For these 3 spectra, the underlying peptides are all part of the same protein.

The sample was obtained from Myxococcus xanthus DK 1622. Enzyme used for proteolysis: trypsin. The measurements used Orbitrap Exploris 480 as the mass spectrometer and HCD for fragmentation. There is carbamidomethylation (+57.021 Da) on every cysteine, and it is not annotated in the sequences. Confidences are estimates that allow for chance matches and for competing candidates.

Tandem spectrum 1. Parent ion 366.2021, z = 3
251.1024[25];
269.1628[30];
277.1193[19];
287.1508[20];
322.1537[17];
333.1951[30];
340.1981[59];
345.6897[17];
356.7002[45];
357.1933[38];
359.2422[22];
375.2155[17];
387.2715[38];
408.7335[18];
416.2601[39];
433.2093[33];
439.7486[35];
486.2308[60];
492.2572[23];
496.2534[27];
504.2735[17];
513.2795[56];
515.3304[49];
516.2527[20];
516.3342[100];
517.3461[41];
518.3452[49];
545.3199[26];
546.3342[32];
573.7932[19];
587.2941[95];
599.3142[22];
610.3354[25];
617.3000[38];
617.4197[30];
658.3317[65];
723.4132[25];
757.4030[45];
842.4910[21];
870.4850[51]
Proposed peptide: AFRPDAVAIH
Posterior probability: 99%
Fragment ions: y2 at 269.1628 | y3 at 340.1981 | y8++ at 439.7486 | y9++ at 513.2795 | b3 at 375.2155 | b5 at 587.2941 | b6 at 658.3317 | b7 at 757.4030 | y9-H2O++ at 504.2735

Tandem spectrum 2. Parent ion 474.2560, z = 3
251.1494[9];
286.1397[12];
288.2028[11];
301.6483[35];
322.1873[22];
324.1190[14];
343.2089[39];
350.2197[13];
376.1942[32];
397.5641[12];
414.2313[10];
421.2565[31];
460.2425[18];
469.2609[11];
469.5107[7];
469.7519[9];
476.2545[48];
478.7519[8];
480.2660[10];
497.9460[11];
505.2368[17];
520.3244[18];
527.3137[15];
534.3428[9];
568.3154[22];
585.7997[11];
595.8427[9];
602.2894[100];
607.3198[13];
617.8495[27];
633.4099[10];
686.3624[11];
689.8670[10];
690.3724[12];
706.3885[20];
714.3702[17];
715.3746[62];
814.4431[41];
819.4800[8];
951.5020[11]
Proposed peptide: DAVAIHVLPESGGR
Posterior probability: 99%
Fragment ions: y4 at 376.1942 | y5 at 505.2368 | y6 at 602.2894 | y6++ at 301.6483 | y7 at 715.3746 | y8 at 814.4431 | y9 at 951.5020 | y9++ at 476.2545 | y11++ at 568.3154 | y12++ at 617.8495 | b3 at 286.1397 | b6 at 607.3198 | b7 at 706.3885 | b8 at 819.4800 | int IH at 251.1494 | int AIH at 322.1873 | int IHV at 350.2197 | int VAIH at 421.2565

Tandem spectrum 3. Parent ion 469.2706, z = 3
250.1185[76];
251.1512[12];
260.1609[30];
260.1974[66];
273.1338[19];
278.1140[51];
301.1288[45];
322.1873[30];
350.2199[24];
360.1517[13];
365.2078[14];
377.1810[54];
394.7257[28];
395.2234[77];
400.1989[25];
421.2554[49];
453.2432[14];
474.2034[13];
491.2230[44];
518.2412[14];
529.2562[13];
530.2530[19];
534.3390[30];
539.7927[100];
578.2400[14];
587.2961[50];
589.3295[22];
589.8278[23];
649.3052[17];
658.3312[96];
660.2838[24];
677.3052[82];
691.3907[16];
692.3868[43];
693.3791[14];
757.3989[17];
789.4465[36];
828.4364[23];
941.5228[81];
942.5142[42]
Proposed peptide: AFRPDAVAIHVLP
Posterior probability: 99%
Fragment ions: b5 at 587.2961 | b6 at 658.3312 | b7 at 757.3989 | b8 at 828.4364 | b9 at 941.5228 | b10++ at 539.7927 | b11++ at 589.3295 | int AIH at 322.1873 | int IHV at 350.2199 | int VAIH at 421.2554 | b11++ iso1 at 589.8278

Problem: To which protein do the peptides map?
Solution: 1,4-alpha-glucan branching enzyme GlgB (glgB, Q1D654).

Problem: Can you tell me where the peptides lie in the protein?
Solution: AFRPDAVAIH (42-51), AFRPDAVAIHVLP (42-54), DAVAIHVLPESGGR (46-59).

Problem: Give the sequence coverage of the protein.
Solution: 2% of the sequence (18 out of 734 residues).